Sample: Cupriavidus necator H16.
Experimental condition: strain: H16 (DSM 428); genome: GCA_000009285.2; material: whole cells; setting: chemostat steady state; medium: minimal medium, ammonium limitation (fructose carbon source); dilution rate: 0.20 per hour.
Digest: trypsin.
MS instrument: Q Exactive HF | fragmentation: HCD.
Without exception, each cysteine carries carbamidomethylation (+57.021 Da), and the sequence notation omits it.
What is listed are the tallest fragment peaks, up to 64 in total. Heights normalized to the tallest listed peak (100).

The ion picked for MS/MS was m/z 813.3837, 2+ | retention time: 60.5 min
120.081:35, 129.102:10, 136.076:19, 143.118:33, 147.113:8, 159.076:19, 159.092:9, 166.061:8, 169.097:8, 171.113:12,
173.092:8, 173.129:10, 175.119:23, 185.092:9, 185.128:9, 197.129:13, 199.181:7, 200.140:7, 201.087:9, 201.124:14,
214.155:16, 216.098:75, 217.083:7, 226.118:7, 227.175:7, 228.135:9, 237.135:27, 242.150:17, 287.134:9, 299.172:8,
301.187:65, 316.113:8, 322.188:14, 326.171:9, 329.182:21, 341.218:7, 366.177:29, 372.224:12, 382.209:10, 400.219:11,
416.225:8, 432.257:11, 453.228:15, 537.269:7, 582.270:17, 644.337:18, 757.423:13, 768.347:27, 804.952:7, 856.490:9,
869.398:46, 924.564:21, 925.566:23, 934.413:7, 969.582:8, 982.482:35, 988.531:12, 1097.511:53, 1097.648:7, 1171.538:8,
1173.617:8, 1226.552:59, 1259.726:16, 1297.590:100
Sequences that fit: {"TGGIAEDLTWEMFR": "99%"}
Modified residues: none
Molecular formula: C72H108N18O23S
Intensity explained: 65%
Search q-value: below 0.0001
Taxon: Cupriavidus necator
Observed mass: 1624.753 Da
What each peak is: y(1) +R = 175.119, y(2) +F = 322.188, y(3) +M = 453.228, y(4) +E = 582.270, y(5) +W = 768.347, y(6) +T = 869.398, y(7) +L = 982.482, y(8) +D = 1097.511, y(9) +E = 1226.552, y(10) +A = 1297.590, b(2) +TG = 159.076, b(3) +G = 216.098, b(4) +I = 329.182, b(5) +A = 400.219, b(5)-H2O = 382.209, a(4) = 301.187, a(5) = 372.224, internal GI-CO = 143.118, internal GI = 171.113, internal AE-CO = 173.092, internal IA = 185.128, internal AE = 201.087, internal GGI = 228.135, internal GIA = 242.150, internal GGIA = 299.172, internal AED = 316.113, imm. F = 120.081, imm. W = 159.092